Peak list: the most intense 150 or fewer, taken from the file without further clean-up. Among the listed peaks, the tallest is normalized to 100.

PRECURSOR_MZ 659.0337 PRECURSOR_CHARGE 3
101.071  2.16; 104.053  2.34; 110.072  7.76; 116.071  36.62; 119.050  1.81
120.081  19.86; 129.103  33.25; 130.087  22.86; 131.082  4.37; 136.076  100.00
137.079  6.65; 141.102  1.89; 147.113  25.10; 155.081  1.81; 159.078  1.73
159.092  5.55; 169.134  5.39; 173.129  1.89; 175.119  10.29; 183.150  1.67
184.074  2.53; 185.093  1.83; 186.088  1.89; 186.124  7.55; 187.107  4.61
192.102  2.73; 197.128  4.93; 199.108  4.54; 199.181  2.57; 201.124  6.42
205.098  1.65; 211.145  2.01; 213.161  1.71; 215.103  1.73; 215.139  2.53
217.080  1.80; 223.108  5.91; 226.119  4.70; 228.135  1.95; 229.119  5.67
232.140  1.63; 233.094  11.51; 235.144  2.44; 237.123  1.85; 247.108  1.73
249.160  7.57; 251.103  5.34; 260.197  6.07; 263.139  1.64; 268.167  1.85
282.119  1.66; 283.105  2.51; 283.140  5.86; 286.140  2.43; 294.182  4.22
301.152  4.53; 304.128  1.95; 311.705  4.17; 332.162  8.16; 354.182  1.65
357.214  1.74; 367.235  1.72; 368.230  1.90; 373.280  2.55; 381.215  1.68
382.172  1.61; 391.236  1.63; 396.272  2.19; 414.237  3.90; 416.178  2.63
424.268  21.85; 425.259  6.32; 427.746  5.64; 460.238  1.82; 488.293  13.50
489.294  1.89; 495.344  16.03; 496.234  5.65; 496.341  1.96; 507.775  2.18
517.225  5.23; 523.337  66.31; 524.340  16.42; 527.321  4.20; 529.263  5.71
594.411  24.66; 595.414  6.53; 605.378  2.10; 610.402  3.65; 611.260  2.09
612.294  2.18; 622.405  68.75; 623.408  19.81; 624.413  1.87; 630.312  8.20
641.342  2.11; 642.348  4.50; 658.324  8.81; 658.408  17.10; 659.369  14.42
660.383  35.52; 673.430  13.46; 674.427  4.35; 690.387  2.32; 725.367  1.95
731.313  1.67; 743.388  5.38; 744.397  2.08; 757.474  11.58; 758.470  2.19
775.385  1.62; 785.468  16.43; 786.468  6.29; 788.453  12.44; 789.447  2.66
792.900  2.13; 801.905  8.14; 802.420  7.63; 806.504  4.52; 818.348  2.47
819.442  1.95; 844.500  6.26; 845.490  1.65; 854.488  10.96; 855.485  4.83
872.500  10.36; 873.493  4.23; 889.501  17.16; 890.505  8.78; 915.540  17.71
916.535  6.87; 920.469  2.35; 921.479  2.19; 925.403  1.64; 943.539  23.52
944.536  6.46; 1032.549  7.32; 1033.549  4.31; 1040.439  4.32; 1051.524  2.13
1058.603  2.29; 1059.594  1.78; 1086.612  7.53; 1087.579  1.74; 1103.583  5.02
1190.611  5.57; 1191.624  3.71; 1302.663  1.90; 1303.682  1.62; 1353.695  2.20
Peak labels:
y1: 147.113
y2: 260.197
y3: 373.280
y6: 673.430
y7: 788.453
y8: 889.501
y9: 1032.549
y10: 1103.583
y11: 1190.611
y12: 1353.695
b4: 424.268
b5: 523.337
b6: 622.405
b6++: 311.705
b7: 785.468
b8: 872.500
b9: 943.539
b10: 1086.612
b12: 1302.663
b15++: 801.905
y1-H2O: 129.103
y1-NH3: 130.087
y9-H2O++: 507.775
b6-NH3: 605.378
b8-H2O: 854.488
b8-H2O++: 427.746
b15-H2O++: 792.900
a4: 396.272
a5: 495.344
a6: 594.411
a7: 757.474
a8: 844.500
a9: 915.540
a10: 1058.603
SA-CO internal: 131.082
GP internal: 155.081
SA internal: 159.078
PL-CO internal: 183.150
GK internal: 186.124
AE[+14.0157]-CO internal: 187.107
DL-CO internal: 201.124
PL internal: 211.145
LV internal: 213.161
AE[+14.0157] internal: 215.103
TD internal: 217.080
YS-CO internal: 223.108
DL internal: 229.119
YS-H2O internal: 233.094
VY-CO internal: 235.144
YS internal: 251.103
VY internal: 263.139
GPL internal: 268.167
DGK internal: 301.152
KDL internal: 357.214
GPLV internal: 367.235
GKDL internal: 414.237
DGKD internal: 416.178
imm(Y): 136.076
imm(Y) isotope: 137.079
b5 isotope: 524.340
a6 isotope: 595.414
b6 isotope: 623.408
b6 2nd isotope: 624.413
y6 isotope: 674.427
b7 isotope: 786.468
b8-H2O isotope: 855.485
y8 isotope: 890.505
b9 isotope: 944.536
y9 isotope: 1033.549
y11 isotope: 1191.624
Top hit: RGPLVVYSAE[+14.0157]TDGKDLIK (prob. 90%)
Mods: methylation on E10; Mass error: +0.3 ppm; Bonds covered: 12 of 17; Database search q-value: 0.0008; Source protein: 60S ribosomal protein L4-A (NCU03757, Q1K7B7); Location: 205-222; Precursor neutral mass: 1974.079 Da; Order taken from the database: R1-L4, G13-D15

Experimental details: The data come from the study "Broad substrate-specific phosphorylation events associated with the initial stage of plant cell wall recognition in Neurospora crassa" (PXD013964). Species of origin: Neurospora crassa. Conditions of this sample: strain: FGSC 2489; genotype: wild type; medium: Vogel's salts, pre-grown on 2% sucrose; treatment: cellobiose; dose: 0.5%; time: 2 minute. Protease used: trypsin. Acquisition was done on Q Exactive.